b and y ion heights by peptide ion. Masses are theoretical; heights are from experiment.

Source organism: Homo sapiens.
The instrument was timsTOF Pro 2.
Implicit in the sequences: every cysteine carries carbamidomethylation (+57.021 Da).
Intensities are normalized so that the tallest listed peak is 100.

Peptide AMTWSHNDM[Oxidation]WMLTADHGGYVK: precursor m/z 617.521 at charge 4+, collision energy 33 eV
423.709 -> 92 (y8++)
466.266 -> 51 (y4)
474.233 -> 91 (y9++)
523.287 -> 65 (y5)
660.346 -> 41 (y6)
689.335 -> 100 (y12++)
775.373 -> 83 (y7)
846.410 -> 70 (y8)
947.458 -> 57 (y9)
1060.542 -> 83 (y10)
1191.583 -> 25 (y11)

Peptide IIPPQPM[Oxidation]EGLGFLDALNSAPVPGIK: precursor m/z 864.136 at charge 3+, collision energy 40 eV
414.271 -> 100 (y4)
513.340 -> 79 (y5)
549.340 -> 81 (b5)
610.392 -> 61 (y6)
681.429 -> 74 (y7)
768.461 -> 93 (y8)
793.428 -> 65 (b7)
882.504 -> 97 (y9)
922.470 -> 32 (b8)
995.588 -> 67 (y10)
1181.652 -> 55 (y12)
1296.666 -> 78 (b12)

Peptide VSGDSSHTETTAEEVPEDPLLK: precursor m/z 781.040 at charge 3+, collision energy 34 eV
406.232 -> 60 (y7++)
585.361 -> 52 (y5)
587.255 -> 100 (b12++)
716.297 -> 82 (b14++)
811.456 -> 49 (y7)
910.524 -> 14 (y8)
1039.567 -> 76 (y9)
1078.005 -> 80 (y20++)
1173.502 -> 55 (b12)
1302.544 -> 31 (b13)

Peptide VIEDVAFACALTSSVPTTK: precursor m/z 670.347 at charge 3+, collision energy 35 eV
342.202 -> 69 (b3)
446.261 -> 100 (y4)
457.229 -> 87 (b4)
545.329 -> 65 (y5)
556.298 -> 81 (b5)
627.335 -> 95 (b6)
632.361 -> 91 (y6)
719.393 -> 63 (y7)
727.371 -> 93 (y14++)
774.403 -> 43 (b7)
820.441 -> 69 (y8)
845.440 -> 39 (b8)
933.525 -> 63 (y9)
1004.562 -> 74 (y10)
1005.471 -> 81 (b9)
1164.593 -> 44 (y11)

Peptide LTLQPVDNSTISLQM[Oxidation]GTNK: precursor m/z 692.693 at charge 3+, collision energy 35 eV
215.139 -> 46 (b2)
419.225 -> 42 (y4)
447.721 -> 70 (y8++)
456.282 -> 100 (b4)
504.263 -> 4 (y9++)
553.334 -> 52 (b5)
566.260 -> 71 (y5)
652.403 -> 20 (b6)
694.319 -> 70 (y6)
767.430 -> 22 (b7)
807.403 -> 20 (y7)
810.898 -> 29 (y15++)
881.473 -> 28 (b8)
894.435 -> 70 (y8)
968.505 -> 23 (b9)
1007.519 -> 54 (y9)
1069.552 -> 32 (b10)
1108.567 -> 36 (y10)

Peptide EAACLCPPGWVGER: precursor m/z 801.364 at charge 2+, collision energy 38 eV
361.183 -> 59 (y3)
705.269 -> 60 (b6)
800.405 -> 97 (y7)
802.322 -> 100 (b7)
897.458 -> 67 (y8)
1057.488 -> 61 (y9)
1241.544 -> 58 (b11)

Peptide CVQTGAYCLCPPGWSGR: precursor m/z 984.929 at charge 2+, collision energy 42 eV
232.140 -> 40 (y2)
260.106 -> 8 (b2)
319.172 -> 43 (y3)
388.165 -> 34 (b3)
489.213 -> 38 (b4)
546.234 -> 32 (b5)
562.273 -> 40 (y5)
617.271 -> 38 (b6)
659.326 -> 37 (y6)
756.379 -> 100 (y7)
780.335 -> 31 (b7)
916.409 -> 47 (y8)
940.365 -> 24 (b8)
1029.493 -> 33 (y9)
1053.449 -> 23 (b9)
1189.524 -> 12 (y10)
1213.480 -> 20 (b10)
1352.587 -> 29 (y11)

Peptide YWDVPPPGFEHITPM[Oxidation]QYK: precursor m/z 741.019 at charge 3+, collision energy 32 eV
310.176 -> 3 (y2)
350.150 -> 22 (b2)
438.235 -> 4 (y3)
465.177 -> 70 (b3)
564.245 -> 33 (b4)
585.270 -> 3 (y4)
655.316 -> 3 (y10++)
661.298 -> 5 (b5)
663.301 -> 1 (b11++)
682.323 -> 9 (y5)
683.827 -> 2 (y11++)
732.353 -> 5 (y12++)
770.367 -> 3 (b13++)
780.879 -> 14 (y13++)
783.371 -> 5 (y6)
829.406 -> 100 (y14++)
878.940 -> 11 (y15++)
892.411 -> 3 (b15++)
896.455 -> 3 (y7)
936.453 -> 21 (y16++)
1029.493 -> 3 (y17++)
1033.514 -> 3 (y8)
1059.493 -> 1 (b9)
1162.556 -> 1 (y9)
1188.536 -> 1 (b10)
1309.625 -> 2 (y10)
1366.646 -> 1 (y11)
1463.699 -> 4 (y12)
1560.752 -> 2 (y13)

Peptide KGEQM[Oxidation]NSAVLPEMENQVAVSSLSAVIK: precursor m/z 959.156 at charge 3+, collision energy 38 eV
481.224 -> 62 (b9++)
717.451 -> 38 (y7)
722.904 -> 59 (y14++)
901.472 -> 98 (y17++)
951.440 -> 62 (b17++)
961.441 -> 68 (b9)
974.588 -> 73 (y10)
986.959 -> 82 (b18++)
1036.493 -> 100 (b19++)
1073.656 -> 70 (y11)
1074.525 -> 42 (b10)
1300.620 -> 36 (b12)

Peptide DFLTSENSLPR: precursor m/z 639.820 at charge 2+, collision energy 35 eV
263.103 -> 49 (b2)
272.172 -> 89 (y2)
376.187 -> 26 (b3)
472.288 -> 48 (y4)
477.234 -> 26 (b4)
586.331 -> 46 (y5)
715.373 -> 55 (y6)
802.405 -> 43 (y7)
903.453 -> 100 (y8)
1016.537 -> 55 (y9)

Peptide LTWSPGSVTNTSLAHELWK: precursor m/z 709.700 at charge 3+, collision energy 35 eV
401.218 -> 79 (b3)
488.250 -> 34 (b4)
650.338 -> 26 (y11++)
712.378 -> 43 (y5)
783.415 -> 51 (y6)
820.426 -> 100 (y15++)
863.942 -> 43 (y16++)
956.981 -> 42 (y17++)
990.994 -> 18 (b18++)
1299.669 -> 39 (y11)

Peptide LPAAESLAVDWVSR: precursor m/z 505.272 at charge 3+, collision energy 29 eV
361.219 -> 85 (y3)
547.299 -> 50 (y4)
569.293 -> 43 (b6)
662.326 -> 83 (y5)
761.394 -> 100 (y6)
832.431 -> 50 (y7)

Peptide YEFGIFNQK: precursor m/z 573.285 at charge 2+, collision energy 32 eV
275.171 -> 100 (y2)
293.113 -> 82 (b2)
389.214 -> 90 (y3)
440.182 -> 42 (b3)
536.283 -> 84 (y4)
610.287 -> 55 (b5)
649.367 -> 62 (y5)
706.388 -> 68 (y6)
853.457 -> 59 (y7)
982.499 -> 60 (y8)

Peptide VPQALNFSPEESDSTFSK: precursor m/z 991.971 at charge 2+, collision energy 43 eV
381.213 -> 95 (y3)
396.224 -> 100 (b4)
509.308 -> 56 (b5)
623.351 -> 37 (b6)
770.420 -> 55 (b7)
857.452 -> 54 (b8)
1213.522 -> 38 (y11)
1474.633 -> 30 (y13)